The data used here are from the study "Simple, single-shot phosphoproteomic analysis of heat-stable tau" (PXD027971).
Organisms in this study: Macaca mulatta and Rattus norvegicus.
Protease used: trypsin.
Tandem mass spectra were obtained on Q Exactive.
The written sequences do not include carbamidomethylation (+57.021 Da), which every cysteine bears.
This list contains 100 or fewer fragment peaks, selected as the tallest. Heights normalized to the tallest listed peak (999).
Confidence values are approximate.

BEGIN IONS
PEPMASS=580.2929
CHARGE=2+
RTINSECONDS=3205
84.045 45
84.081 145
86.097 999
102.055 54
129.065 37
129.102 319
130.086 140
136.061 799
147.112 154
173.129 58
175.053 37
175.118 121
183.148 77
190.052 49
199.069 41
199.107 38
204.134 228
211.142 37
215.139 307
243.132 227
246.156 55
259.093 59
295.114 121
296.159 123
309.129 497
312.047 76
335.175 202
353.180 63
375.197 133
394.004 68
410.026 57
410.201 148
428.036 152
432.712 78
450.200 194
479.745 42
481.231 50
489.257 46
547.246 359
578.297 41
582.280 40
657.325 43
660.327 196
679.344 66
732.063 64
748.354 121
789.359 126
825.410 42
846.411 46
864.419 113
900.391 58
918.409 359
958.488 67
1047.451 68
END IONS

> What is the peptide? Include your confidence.
* [Gln->pyro-Glu]-QALGGATKDMGK	confident, 99%

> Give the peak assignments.
84.045,a1
84.081,K-17 immonium
86.097,L/I immonium
129.102,y1-18
130.086,y1-17
147.112,y1
204.134,y2
296.159,b3
335.175,y3
353.180,b4
410.201,b5
432.712,y9^2+
450.200,y4
481.231,b6
489.257,y10^2+
578.297,y5
582.280,b7
679.344,y6
825.410,b9
846.411,y9-18
864.419,y9
Likely co-fragmented peptide: IEEELGDEAR (2+), giving y1 175.118, b2 243.132, y2 246.156, y3 375.197, y5 547.246, y6 660.327, y8 918.409, y9 1047.451